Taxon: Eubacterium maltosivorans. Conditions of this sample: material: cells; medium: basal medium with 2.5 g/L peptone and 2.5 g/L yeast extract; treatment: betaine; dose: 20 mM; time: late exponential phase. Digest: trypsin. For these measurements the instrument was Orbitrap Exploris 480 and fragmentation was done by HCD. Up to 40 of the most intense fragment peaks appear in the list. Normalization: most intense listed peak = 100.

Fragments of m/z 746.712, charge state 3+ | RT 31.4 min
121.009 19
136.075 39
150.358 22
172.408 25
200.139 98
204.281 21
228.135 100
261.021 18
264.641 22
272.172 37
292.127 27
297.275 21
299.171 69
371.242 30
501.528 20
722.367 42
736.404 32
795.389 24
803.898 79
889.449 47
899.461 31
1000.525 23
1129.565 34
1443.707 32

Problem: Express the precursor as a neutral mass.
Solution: From (m/z − 1.00728) × 3 we get 2237.114 Da.

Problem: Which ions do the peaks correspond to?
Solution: 272.172 is y2 +PR, 371.242 is y3 +V, 736.404 is y6 +HEV, 899.461 is y7 +Y, 1000.525 is y8 +T, 1129.565 is y9 +E, 1443.707 is y13, 722.367 is y13++, 803.898 is y14++ +Y, 228.135 is b2 +NL, 299.171 is b3 +A, 200.139 is a2, 292.127 is int. AYG, 136.075 is immonium Y

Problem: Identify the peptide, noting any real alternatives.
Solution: NLAYGIYGGSLETYHEVVPR (99%)